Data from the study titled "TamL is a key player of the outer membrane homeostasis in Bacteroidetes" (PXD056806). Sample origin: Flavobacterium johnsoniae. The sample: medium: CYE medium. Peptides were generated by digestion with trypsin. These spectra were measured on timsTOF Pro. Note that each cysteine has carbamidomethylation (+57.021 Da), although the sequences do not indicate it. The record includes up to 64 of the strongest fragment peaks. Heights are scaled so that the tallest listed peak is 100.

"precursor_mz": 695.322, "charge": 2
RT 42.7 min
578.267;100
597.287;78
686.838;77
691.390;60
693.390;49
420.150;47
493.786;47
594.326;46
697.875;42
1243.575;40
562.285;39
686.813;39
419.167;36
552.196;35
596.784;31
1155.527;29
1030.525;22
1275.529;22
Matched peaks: -
Likeliest peptide: no confident match
Measured neutral mass: 1388.629 Da